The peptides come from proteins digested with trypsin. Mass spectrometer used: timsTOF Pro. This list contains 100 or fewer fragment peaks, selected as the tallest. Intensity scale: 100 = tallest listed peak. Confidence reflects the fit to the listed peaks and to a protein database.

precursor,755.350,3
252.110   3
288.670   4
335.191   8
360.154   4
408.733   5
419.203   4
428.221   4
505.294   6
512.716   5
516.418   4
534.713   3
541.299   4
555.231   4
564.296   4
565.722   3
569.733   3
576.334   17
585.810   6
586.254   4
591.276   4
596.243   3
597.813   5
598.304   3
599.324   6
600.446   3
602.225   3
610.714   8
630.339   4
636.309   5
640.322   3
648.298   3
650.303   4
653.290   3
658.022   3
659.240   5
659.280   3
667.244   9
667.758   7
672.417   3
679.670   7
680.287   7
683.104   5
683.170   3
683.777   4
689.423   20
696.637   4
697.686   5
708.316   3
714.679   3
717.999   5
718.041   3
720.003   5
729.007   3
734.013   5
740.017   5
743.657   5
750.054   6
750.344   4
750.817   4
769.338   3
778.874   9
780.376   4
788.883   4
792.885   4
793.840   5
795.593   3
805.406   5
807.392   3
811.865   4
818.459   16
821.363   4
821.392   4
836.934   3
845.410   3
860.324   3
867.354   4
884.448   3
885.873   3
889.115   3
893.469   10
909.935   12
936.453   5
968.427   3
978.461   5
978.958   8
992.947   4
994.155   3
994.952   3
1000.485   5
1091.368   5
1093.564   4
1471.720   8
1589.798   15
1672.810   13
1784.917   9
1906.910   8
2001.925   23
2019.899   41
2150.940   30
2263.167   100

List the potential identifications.
IMDAQM(ox)SHNC(cam)EIEIAGLTSK
Est. probability: 85%
Not ruled out: IM(ox)DAQMSHNC(cam)EIEIAGLTSK, 15%

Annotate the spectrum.
y6++ (288.670); y3+ (335.191); b3+ (360.154); y5+ (505.294); y6+ (576.334); b11++ (667.244); y7+ (689.423); prec-CH4SO+++ (734.013); y8+ (818.459); y13+ (1471.720); y18+ (2019.899); y19+ (2150.940)

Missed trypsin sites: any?
No site was missed.